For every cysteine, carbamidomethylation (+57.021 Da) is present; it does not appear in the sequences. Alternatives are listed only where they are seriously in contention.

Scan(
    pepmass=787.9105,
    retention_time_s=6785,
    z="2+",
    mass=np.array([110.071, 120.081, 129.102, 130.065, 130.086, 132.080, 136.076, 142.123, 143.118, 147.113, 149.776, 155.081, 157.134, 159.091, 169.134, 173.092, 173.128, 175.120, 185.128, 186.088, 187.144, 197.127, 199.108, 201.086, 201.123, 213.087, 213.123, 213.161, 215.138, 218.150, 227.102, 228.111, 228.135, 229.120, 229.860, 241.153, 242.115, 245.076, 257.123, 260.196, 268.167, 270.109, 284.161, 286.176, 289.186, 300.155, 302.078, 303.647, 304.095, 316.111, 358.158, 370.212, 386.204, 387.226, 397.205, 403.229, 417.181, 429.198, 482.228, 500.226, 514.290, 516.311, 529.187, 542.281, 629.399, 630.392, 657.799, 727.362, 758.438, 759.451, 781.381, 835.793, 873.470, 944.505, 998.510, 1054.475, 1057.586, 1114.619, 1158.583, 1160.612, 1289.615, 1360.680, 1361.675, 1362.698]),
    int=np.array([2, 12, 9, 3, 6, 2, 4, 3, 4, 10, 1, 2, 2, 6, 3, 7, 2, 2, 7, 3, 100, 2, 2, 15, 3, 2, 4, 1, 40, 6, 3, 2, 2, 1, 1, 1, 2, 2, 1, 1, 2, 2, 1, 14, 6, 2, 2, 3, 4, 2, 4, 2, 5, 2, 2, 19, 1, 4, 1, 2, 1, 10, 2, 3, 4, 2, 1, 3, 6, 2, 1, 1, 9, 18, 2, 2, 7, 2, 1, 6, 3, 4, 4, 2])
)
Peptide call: (+42.01)-M(+15.99)NLTALDELVELR - 80% or (+42.01)-M(+15.99)NLTLADELVELR - 5%
The peaks leave doubt about the order of one residue pair.
Assignments for the leading candidate:
y1	175.120
b2	304.095
b3	417.181
b4-H2O	500.226
y4	516.311
y5	629.399
y6	758.438
y7	873.470
y9	1057.586
b10	1158.583

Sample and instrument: Species in the dataset: Caenorhabditis elegans and Homo sapiens. The digesting enzyme was trypsin. Peptides were fragmented with HCD and the spectra were recorded on Q Exactive HF.